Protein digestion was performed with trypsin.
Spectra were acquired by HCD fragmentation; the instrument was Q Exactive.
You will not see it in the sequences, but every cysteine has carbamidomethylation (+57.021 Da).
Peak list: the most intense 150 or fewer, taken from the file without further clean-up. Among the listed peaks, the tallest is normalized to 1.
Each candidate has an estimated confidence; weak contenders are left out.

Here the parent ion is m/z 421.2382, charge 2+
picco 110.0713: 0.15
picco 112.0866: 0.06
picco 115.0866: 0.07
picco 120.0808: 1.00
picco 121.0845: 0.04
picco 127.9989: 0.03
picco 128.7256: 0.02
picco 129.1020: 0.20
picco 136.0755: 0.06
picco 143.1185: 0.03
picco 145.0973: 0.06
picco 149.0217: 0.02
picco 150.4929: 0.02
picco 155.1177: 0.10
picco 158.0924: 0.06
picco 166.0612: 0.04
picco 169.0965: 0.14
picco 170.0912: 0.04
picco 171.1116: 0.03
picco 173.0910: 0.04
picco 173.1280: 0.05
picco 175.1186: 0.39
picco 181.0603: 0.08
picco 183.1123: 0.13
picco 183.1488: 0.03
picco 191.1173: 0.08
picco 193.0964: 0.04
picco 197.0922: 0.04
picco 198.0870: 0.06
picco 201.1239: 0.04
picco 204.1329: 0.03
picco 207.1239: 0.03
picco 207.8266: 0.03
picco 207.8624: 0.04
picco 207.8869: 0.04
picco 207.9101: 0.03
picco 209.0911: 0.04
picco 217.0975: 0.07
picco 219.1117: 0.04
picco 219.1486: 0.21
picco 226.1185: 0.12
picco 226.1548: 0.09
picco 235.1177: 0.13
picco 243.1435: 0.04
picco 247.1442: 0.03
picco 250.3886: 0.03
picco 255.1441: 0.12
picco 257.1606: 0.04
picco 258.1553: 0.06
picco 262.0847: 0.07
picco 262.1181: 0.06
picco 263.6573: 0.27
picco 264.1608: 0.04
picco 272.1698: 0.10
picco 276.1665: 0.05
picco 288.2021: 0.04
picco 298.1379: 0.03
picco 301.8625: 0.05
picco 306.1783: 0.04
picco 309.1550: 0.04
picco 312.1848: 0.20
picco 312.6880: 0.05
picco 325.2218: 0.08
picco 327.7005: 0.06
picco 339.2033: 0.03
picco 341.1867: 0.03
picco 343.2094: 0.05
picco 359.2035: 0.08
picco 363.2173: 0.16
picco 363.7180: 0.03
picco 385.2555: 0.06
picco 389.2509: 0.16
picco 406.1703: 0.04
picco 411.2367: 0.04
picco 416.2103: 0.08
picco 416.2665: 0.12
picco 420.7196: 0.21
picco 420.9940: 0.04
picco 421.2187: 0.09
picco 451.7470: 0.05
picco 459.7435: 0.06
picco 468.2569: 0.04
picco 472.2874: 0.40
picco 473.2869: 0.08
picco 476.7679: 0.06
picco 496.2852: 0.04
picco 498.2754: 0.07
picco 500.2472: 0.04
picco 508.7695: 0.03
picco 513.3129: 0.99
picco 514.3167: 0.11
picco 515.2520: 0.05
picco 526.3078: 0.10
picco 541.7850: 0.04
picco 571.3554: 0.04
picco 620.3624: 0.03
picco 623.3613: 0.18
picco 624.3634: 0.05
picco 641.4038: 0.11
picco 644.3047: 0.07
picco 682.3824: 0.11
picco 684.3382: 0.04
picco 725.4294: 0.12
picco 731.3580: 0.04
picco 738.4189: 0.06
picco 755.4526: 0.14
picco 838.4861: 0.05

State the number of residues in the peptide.
Residue count: 7.

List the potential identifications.
FAPHLTR (prob. 90%)

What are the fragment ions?
y1 175.1186 | y2 276.1665 | y3 389.2509 | y4 526.3078 | y4 2+ 263.6573 | y5 623.3613 | y5 2+ 312.1848 | b2 219.1117 | y1-NH3 158.0924 | y2-H2O 258.1553 | y4-NH3 2+ 255.1441 | a2 191.1173 | imm. H 110.0713 | imm. R-NH3 112.0866 | imm. F 120.0808 | imm. F isotope 121.0845 | y4 2+ isotope 264.1608 | y5 2+ isotope 312.6880 | y5 isotope 624.3634

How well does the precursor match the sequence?
m/z calculated: 421.2376. Resulting error: +1.5 ppm.

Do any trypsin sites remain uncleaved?
The peptide contains none.

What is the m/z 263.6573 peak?
At m/z 263.6573: y4 2+, corresponding to the last 4 residues (HLTR), charge 2+.

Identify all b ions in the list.
b2.